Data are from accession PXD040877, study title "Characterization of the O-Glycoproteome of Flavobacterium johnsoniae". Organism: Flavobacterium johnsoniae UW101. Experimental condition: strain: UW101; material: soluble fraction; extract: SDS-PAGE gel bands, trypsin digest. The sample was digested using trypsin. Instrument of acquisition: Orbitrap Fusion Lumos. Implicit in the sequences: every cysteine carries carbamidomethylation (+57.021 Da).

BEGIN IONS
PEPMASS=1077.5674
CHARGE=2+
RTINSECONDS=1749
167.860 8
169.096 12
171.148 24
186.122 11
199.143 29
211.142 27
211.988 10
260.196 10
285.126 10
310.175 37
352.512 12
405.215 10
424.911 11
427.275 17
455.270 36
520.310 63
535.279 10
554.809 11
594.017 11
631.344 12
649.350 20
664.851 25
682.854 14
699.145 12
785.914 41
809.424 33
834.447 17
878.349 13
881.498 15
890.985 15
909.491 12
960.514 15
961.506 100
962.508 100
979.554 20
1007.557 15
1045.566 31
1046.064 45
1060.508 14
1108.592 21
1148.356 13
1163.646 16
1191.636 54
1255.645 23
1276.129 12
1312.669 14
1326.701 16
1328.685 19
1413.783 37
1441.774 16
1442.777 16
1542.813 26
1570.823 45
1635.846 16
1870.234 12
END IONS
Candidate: RQAVPQEVVTM(ox)HIEPLYK
How sure: 0.90
Modifications: oxidation on M11
Monoisotopic mass: 2153.1303 Da
Matched intensity: 42%
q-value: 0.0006
From protein: PAS/PAC sensor protein (Fjoh_2525, A5FGW8)
Interpreted peaks:
ion	m/z
y(2)	310.175
y(4)	520.310
y(5)	649.350
b(4)	455.270
b(7)	809.424
b(9)	1007.557
b(10)	1108.592
b(10)++	554.809
b(11)	1255.645
y(5)-H2O	631.344
y(11)-NH3	1328.685
y(11)-NH3++	664.851
b(11)-CH4SO	1191.636
b(13)-CH4SO	1441.774
b(14)-CH4SO	1570.823
a(4)	427.275
parent-CH4SO++	1045.566
parent-CH4SO++ M+1	1046.064
b(13)-CH4SO M+1	1442.777